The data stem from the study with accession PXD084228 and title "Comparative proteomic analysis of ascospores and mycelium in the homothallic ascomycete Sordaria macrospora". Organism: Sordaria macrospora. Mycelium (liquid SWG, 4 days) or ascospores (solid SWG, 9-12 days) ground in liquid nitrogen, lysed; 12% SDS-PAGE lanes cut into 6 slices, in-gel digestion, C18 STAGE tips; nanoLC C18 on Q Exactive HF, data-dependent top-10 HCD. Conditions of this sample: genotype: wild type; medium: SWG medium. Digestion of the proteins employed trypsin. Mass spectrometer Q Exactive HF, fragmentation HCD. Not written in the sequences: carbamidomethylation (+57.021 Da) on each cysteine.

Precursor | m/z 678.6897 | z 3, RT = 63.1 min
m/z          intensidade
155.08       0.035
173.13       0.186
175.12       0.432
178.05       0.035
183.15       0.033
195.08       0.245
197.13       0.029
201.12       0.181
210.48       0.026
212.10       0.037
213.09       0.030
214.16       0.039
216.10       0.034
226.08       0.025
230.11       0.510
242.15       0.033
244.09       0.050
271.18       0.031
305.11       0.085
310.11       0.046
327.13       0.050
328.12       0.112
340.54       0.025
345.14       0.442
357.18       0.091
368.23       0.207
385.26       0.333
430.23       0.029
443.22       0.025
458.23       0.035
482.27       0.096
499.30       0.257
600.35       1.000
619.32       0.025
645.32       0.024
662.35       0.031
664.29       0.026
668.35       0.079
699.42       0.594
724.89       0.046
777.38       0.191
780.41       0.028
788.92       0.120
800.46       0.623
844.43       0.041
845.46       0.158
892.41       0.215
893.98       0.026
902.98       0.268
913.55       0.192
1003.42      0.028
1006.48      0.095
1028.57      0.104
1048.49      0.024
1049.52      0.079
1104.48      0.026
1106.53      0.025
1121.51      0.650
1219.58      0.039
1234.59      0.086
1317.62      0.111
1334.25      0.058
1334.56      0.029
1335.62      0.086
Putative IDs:
1) TQDIQLVADDLTVTNPIR plus a sodium ion in place of a proton (+21.982 Da), site not determined, probable, 90%
Fragment matches:
- 175.12: y1
- 385.26: y3
- 499.30: y4
- 600.35: y5
- 699.42: y6
- 800.46: y7
- 913.55: y8
- 1028.57: y9
- 668.35: y12²⁺
- 724.89: y13²⁺
- 788.92: y14²⁺
- 845.46: y15²⁺
- 902.98: y16²⁺
- 230.11: b2
- 345.14: b3
- 458.23: b4
- 1006.48: b9
- 1121.51: b10
- 1234.59: b11
- 271.18: y2-NH3
- 368.23: y3-NH3
- 482.27: y4-NH3
- 1219.58: y11-NH3
- 780.41: y14-NH3²⁺
- 893.98: y16-H2O²⁺
- 212.10: b2-H2O
- 213.09: b2-NH3
- 327.13: b3-H2O
- 328.12: b3-NH3
- 1104.48: b10-NH3
- 430.23: a4
- 173.13: int. TV-CO
- 201.12: int. TV
- 214.16: int. IQ-CO
- 216.10: int. TN
- 242.15: int. IQ
- 244.09: int. QD
- 357.18: int. QDI